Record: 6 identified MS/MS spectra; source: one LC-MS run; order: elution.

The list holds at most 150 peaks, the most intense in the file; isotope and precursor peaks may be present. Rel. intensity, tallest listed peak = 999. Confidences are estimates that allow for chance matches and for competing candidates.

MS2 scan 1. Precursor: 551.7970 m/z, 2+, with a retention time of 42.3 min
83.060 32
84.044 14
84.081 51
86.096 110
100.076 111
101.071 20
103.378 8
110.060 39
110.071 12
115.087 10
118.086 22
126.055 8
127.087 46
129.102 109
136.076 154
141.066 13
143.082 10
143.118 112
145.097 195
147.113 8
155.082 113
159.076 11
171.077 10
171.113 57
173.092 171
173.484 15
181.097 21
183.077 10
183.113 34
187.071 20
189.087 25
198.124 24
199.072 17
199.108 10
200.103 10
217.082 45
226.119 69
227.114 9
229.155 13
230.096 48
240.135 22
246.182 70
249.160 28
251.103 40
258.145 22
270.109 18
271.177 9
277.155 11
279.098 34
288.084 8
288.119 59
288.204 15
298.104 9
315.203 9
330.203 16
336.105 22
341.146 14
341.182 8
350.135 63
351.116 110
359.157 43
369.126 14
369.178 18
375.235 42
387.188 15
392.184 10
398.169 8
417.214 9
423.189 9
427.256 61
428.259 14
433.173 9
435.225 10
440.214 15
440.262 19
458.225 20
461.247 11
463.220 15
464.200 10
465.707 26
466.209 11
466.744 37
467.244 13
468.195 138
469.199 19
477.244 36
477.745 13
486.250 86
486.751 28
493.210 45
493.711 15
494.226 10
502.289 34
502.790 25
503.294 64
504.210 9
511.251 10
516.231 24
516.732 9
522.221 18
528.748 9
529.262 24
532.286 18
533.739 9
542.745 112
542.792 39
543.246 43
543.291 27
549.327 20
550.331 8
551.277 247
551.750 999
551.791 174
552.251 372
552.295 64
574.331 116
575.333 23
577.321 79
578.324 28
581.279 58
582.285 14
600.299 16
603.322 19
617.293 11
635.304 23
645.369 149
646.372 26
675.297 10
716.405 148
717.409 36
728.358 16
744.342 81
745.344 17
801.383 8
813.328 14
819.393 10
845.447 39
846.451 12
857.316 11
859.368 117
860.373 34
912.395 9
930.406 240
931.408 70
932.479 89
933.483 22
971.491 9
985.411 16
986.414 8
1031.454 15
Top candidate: GLSEAAAQSRL (0.99)
Assigned peaks: y6 = 645.369, y7 = 716.405, y5 = 574.331, a2 = 143.118, imm(L/I) = 86.096, y9 = 932.479, b10²⁺ = 486.250, y4 = 503.294, SEA internal = 288.119, b2 = 171.113, SEAA internal = 359.157, y3 = 375.235, y8 = 845.447, precursor-H2O²⁺ = 542.792, y9²⁺ = 466.744, b10-H2O²⁺ = 477.244, y7 iso1 = 717.409, b10²⁺ iso1 = 486.751, precursor-H2O²⁺ iso1 = 543.291, y6 iso1 = 646.372, b6 = 529.262, y5 iso1 = 575.333, y9 iso1 = 933.483, b3-H2O = 240.135, b3 = 258.145, b5 = 458.225, imm(Q) = 101.071, b4-H2O = 369.178, SEA-H2O internal = 270.109, b8 = 728.358, b7 = 600.299, b5-H2O = 440.214, y2 = 288.204, b4 = 387.188, imm(E-H2O) = 84.044, b10-H2O²⁺ iso1 = 477.745, y9²⁺ iso1 = 467.244, y8 iso1 = 846.451, b6-H2O = 511.251, y2-NH3 = 271.177, b10 = 971.491

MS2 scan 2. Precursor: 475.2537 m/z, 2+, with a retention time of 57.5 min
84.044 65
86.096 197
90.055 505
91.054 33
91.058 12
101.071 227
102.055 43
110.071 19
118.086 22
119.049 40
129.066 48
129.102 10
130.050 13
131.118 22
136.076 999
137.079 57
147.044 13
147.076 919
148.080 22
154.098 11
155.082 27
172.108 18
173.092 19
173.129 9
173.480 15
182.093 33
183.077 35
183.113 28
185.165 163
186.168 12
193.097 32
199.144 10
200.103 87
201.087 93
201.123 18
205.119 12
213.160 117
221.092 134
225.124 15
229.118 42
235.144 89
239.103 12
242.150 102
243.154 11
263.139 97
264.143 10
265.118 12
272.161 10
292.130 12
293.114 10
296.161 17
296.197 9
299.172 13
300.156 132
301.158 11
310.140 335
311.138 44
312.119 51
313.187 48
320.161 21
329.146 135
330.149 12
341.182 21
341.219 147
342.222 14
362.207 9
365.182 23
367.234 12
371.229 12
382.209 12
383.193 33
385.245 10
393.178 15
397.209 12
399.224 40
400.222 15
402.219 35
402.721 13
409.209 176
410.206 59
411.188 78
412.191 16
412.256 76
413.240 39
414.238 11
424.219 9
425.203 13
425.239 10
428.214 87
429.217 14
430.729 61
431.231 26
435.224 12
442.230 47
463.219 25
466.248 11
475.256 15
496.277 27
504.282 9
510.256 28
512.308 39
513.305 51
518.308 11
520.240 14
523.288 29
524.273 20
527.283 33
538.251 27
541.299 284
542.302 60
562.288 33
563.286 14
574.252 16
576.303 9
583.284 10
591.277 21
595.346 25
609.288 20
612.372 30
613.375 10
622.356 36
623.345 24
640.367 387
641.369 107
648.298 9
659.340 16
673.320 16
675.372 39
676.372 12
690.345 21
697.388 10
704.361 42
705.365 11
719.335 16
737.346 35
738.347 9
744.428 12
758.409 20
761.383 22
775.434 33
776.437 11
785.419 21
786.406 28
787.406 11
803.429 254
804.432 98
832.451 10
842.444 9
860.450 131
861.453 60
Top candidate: VLQAEVYGA (0.99)
Assigned peaks: imm(Y) = 136.076, y2 = 147.076, y1 = 90.055, b6 = 640.367, y3 = 310.140, b5 = 541.299, b7 = 803.429, imm(Q) = 101.071, imm(L/I) = 86.096, y4 = 409.209, a2 = 185.165, b3 = 341.219, QAE internal = 329.146, YG internal = 221.092, AEV internal = 300.156, b8 = 860.450, b2 = 213.160, b6 iso1 = 641.369, LQ internal = 242.150, b7 iso1 = 804.432, VY internal = 263.139, AE internal = 201.087, VY-CO internal = 235.144, QA internal = 200.103, QAEV internal = 428.214, b4 = 412.256, imm(E-H2O) = 84.044, b8 iso1 = 861.453, b5 iso1 = 542.302, imm(Y) iso1 = 137.079, a5 = 513.305, LQA internal = 313.187, y2-H2O = 129.066, LQAE internal = 442.230, QAE-H2O internal = 311.138, imm(E) = 102.055, EV internal = 229.118, b6-H2O = 622.356, y7 = 737.346, AE-H2O internal = 183.077, a7 = 775.434, YG-CO internal = 193.097, a6 = 612.372, b5-H2O = 523.288, b7-NH3 = 786.406, y5 = 538.251, AEVY internal = 463.219, b6-NH3 = 623.345, y2 iso1 = 148.080, VYG internal = 320.161, b7-H2O = 785.419, y6-H2O = 591.277, y6 = 609.288, b5-NH3 = 524.273, AE-CO internal = 173.092, QA-CO internal = 172.108, EV-CO internal = 201.123, y7-H2O = 719.335, precursor²⁺ = 475.256, b3 iso1 = 342.222, y5-H2O = 520.240, QAEV internal iso1 = 429.217, QAE internal iso1 = 330.149, y3-H2O = 292.130, y1 iso1 = 91.058, a2 iso1 = 186.168, AEV internal iso1 = 301.158, LQ internal iso1 = 243.154, precursor-H2O²⁺ = 466.248, b7-NH3 iso1 = 787.406, a7 iso1 = 776.437, a8 = 832.451, a6 iso1 = 613.375, VY internal iso1 = 264.143, y7 iso1 = 738.347, b8-H2O = 842.444

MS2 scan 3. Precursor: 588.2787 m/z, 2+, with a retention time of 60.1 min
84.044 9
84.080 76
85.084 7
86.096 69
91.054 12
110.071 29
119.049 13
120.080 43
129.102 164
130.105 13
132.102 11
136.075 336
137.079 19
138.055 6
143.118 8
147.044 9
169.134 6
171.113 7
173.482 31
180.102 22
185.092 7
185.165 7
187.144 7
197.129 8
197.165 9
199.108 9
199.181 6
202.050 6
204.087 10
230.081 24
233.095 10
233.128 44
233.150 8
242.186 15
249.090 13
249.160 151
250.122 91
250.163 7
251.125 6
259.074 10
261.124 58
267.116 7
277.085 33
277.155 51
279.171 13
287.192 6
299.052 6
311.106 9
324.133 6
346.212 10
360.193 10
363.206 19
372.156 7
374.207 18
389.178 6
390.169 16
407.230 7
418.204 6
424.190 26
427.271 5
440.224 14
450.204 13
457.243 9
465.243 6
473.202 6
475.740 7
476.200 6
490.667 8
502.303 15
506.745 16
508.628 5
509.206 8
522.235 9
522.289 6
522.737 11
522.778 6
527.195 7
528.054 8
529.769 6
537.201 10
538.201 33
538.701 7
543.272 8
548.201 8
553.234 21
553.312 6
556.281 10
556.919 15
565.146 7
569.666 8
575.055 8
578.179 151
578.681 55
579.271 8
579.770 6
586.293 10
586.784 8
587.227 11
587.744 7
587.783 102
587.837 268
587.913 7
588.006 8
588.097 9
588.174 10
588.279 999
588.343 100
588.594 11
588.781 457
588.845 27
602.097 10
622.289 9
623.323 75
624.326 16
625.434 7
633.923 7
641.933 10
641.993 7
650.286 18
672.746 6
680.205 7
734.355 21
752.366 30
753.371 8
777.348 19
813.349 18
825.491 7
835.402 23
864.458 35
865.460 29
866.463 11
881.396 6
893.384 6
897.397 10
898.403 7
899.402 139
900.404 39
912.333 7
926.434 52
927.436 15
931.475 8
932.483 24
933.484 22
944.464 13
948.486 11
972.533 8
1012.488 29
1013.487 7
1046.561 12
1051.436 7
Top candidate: YLM(+15.99)EPYIKC (0.99)
Assigned peaks: precursor²⁺ = 588.279, precursor²⁺ iso1 = 588.781, imm(Y) = 136.075, a2 = 249.160, y7 = 899.402, y2 = 250.122, imm(K-NH3) = 84.080, y5 = 623.323, imm(L/I) = 86.096, PY internal = 261.124, b7 = 926.434, b2 = 277.155, PY-CO internal = 233.128, y7 iso1 = 900.404, M(+15.99)E internal = 277.085, y6 = 752.366, y8 = 1012.488, b3 = 424.190, y7-CH4SO = 835.402, b4 = 553.234, y6-H2O = 734.355, imm(Y) iso1 = 137.079, y3 = 363.206, PYI internal = 374.207, b6 = 813.349, b5 = 650.286, y8²⁺ = 506.745, y5 iso1 = 624.326, LM(+15.99)E internal = 390.169, IK internal = 242.186, b7 iso1 = 927.436, PYIK internal = 502.303, M(+15.99)E-CO internal = 249.090, y7²⁺ = 450.204, y8-CH4SO = 948.486, precursor-CH4SO²⁺ = 556.281, M(+15.99)EPY internal = 537.201, y2-NH3 = 233.095, b3-CH4SO = 360.193, M(+15.99)E-H2O internal = 259.074, imm(E-H2O) = 84.044, a5 = 622.289, precursor-H2O²⁺ = 579.271, y6 iso1 = 753.371, y8 iso1 = 1013.487, a2 iso1 = 250.163, imm(K-NH3) iso1 = 85.084, y7-H2O = 881.396, y7-CH4SO²⁺ = 418.204, precursor-H2O²⁺ iso1 = 579.770, y2 iso1 = 251.125

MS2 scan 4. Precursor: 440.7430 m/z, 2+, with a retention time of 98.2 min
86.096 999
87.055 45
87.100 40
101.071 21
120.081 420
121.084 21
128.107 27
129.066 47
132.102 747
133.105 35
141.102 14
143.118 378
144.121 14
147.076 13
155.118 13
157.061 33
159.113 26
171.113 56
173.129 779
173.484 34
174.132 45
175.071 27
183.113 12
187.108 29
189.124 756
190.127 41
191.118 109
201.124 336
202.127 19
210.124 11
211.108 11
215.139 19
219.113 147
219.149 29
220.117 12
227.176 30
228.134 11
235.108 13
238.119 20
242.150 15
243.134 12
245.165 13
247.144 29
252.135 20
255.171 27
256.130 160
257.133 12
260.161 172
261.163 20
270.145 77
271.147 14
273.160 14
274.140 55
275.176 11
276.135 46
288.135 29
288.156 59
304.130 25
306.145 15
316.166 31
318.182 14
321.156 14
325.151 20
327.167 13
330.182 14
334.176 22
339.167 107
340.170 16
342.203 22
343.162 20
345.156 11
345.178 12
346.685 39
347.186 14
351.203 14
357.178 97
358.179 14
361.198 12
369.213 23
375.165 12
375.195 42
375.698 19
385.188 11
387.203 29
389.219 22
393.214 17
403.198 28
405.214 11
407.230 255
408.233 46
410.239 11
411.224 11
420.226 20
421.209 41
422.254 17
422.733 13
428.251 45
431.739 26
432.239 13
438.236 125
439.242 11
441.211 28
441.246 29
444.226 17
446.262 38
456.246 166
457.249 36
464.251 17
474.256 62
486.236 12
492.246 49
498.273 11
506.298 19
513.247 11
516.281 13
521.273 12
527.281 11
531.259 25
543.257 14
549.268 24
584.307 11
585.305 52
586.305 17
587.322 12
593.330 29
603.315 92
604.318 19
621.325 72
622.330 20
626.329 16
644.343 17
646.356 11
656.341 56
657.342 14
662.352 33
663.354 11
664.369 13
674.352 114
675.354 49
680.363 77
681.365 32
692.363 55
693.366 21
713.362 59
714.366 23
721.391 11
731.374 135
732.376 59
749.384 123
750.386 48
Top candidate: SLSSVFAGL (0.99)
Assigned peaks: imm(L/I) = 86.096, a2 = 173.129, y2 = 189.124, y1 = 132.102, imm(F) = 120.081, b2 = 201.124, y4 = 407.230, y3 = 260.161, b5-H2O = 456.246, SSV-H2O internal = 256.130, FA internal = 219.113, b8-H2O = 731.374, b8 = 749.384, b7-H2O = 674.352, FA-CO internal = 191.118, b4-H2O = 357.178, b6-H2O = 603.315, y7 = 680.363, b3-H2O = 270.145, b6 = 621.325, b5 = 474.256, b3 = 288.156, b8-H2O iso1 = 732.376, y2-H2O = 171.113, b7 = 692.363, SSV internal = 274.140, b7-H2O iso1 = 675.354, b8 iso1 = 750.386, AG internal = 129.066, y4 iso1 = 408.233, FAG internal = 276.135, a2 iso1 = 174.132, y2 iso1 = 190.127, SSVF internal = 421.209, imm(L/I) iso1 = 87.100, a5 = 446.262, b5-H2O iso1 = 457.249, y1 iso1 = 133.105, SS-H2O internal = 157.061, y7-H2O = 662.352, y7 iso1 = 681.365, SVF-H2O internal = 316.166, SV internal = 187.108, VF-CO internal = 219.149, y6 = 593.330, VF internal = 247.144, SS internal = 175.071, precursor-H2O²⁺ = 431.739, SV-CO internal = 159.113, y4-H2O = 389.219, SVF internal = 334.176, AG-CO internal = 101.071, b7 iso1 = 693.366, imm(F) iso1 = 121.084, y3 iso1 = 261.163, b6 iso1 = 622.330, b6-H2O iso1 = 604.318, y5 = 506.298, b2 iso1 = 202.127, y3-H2O = 242.150, VFA internal = 318.182, b4-H2O iso1 = 358.179, b3-H2O iso1 = 271.147, precursor-H2O²⁺ iso1 = 432.239, SS-CO internal = 147.076, a7 = 664.369, b2-H2O = 183.113, SSV-H2O internal iso1 = 257.133, FA internal iso1 = 220.117, a8 = 721.391, SVFA internal = 405.214, y7-H2O iso1 = 663.354

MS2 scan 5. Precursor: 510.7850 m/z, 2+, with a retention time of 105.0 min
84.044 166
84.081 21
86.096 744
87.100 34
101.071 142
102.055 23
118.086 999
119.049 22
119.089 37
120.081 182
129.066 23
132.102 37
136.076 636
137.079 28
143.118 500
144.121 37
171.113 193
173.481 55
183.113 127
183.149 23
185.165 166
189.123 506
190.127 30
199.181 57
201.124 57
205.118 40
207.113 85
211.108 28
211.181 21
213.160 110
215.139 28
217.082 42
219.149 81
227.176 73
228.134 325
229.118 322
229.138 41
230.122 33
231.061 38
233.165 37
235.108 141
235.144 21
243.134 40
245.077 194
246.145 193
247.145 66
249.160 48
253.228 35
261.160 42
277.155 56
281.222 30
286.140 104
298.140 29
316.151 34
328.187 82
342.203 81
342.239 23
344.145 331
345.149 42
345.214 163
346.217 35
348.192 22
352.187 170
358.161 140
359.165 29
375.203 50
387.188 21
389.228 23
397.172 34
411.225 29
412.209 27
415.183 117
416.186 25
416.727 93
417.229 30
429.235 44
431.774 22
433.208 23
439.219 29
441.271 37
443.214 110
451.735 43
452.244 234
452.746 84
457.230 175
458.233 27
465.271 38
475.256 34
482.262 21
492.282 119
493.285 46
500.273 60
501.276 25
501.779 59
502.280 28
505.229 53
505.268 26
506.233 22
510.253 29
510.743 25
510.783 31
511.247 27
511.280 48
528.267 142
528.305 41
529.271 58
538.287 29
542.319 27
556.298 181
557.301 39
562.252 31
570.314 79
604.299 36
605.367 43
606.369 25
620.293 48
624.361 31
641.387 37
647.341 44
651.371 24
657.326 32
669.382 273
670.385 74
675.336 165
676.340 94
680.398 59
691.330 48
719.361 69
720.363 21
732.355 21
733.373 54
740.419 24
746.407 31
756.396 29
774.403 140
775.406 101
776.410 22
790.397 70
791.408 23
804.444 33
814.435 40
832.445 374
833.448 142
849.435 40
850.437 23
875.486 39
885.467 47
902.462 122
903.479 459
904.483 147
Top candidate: VLDDLLYAV (0.99)
Assigned peaks: y1 = 118.086, imm(L/I) = 86.096, imm(Y) = 136.076, y2 = 189.123, b8 = 903.479, b7 = 832.445, LDD internal = 344.145, LD internal = 229.118, b6 = 669.382, b5 = 556.298, LDDL internal = 457.230, y3 = 352.187, a2 = 185.165, b8 iso1 = 904.483, b7 iso1 = 833.448, YA internal = 235.108, b4 = 443.214, b2 = 213.160, YA-CO internal = 207.113, b3 = 328.187, DLL internal = 342.203, b6 iso1 = 670.385, LL internal = 227.176, y7-H2O = 790.397, precursor-H2O²⁺ = 501.779, LD-CO internal = 201.124, LL-CO internal = 199.181, LY internal = 277.155, LY-CO internal = 249.160, b8-H2O = 885.467, LDD internal iso1 = 345.149, a5 = 528.305, b7-H2O = 814.435, a8 = 875.486, b5 iso1 = 557.301, DD internal = 231.061, y4 = 465.271, y1 iso1 = 119.089, a6 = 641.387, imm(L/I) iso1 = 87.100, LD internal iso1 = 230.122, precursor²⁺ = 510.783, y2 iso1 = 190.127, b5-H2O = 538.287, precursor-H2O²⁺ iso1 = 502.280, imm(Y) iso1 = 137.079, LDDL internal iso1 = 458.233, DLLY internal = 505.268, b6-H2O = 651.371, LYA internal = 348.192
Looks chimeric with: GLDELFVQV, charge 2, m/z 510.28; its peaks: b2 = 171.113, y2 = 246.145, b3 = 286.140, y3 = 345.214, b4 = 415.183, y4 = 492.282, b5 = 528.267, y5 = 605.367, b6 = 675.336, b7 = 774.403, y7 = 849.435, b8 = 902.462

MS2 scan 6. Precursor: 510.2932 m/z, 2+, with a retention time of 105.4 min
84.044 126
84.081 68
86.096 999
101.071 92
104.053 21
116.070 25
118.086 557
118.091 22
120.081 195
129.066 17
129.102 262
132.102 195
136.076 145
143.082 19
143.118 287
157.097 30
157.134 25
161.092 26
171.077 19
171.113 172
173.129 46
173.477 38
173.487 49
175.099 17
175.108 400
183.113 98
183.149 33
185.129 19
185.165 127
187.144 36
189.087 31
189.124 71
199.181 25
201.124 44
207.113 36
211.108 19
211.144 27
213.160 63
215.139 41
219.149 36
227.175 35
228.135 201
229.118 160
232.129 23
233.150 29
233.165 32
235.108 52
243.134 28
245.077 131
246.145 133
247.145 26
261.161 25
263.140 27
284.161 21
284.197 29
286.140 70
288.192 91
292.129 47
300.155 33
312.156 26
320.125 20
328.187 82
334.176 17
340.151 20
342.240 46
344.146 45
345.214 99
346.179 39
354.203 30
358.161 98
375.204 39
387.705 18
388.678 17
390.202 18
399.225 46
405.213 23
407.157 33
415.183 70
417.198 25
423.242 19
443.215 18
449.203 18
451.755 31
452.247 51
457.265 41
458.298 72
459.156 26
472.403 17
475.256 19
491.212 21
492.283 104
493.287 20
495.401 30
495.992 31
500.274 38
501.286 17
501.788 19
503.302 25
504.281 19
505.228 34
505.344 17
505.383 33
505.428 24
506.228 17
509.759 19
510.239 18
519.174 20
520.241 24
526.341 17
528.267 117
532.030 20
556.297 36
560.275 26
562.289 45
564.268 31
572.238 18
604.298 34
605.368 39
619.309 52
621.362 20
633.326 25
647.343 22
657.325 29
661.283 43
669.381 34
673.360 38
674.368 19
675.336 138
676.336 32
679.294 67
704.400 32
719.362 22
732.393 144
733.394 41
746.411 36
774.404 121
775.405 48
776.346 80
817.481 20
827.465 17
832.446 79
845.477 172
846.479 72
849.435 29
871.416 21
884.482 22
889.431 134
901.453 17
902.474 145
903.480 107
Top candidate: VLDAYGLLGV (0.99)
Assigned peaks: imm(L/I) = 86.096, y1 = 118.086, y2 = 175.108, b8 = 845.477, imm(Y) = 136.076, b7 = 732.393, a2 = 185.165, y3 = 288.192, b3 = 328.187, b8 iso1 = 846.479, y5 = 458.298, b2 = 213.160, b6 = 619.309, AYG internal = 292.129, b4 = 399.225, b5 = 562.289, b7 iso1 = 733.394, LDA internal = 300.155, DAYG internal = 407.157, a7 = 704.400, y2-H2O = 157.097, GLL internal = 284.197, AYGL internal = 405.213, b9-H2O = 884.482, y6 = 621.362, a8 = 817.481, precursor-H2O²⁺ iso1 = 501.788, precursor-H2O²⁺ = 501.286, b8-H2O = 827.465, YGL internal = 334.176
Looks chimeric with: GLDELFVQV, charge 2, m/z 510.28; its peaks: b2 = 171.113, y2 = 246.145, b3 = 286.140, y3 = 345.214, b4 = 415.183, y4 = 492.283, b5 = 528.267, y5 = 605.368, b6 = 675.336, b7 = 774.404, y7 = 849.435

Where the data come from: The sample analysed here came from Homo sapiens. Sample details: run type: fraction series; strain: SK-N-MC expressing HLA-A*02:01; material: cells; health: Ewing sarcoma; treatment: interferon gamma; dose: 100 IU/mL; time: 24 h; extract: HLA class I peptides (bb7.2 immunoprecipitation); fraction: 4. No protease was added before measurement. The mass spectrometer used was Orbitrap Fusion, with HCD as the fragmentation method.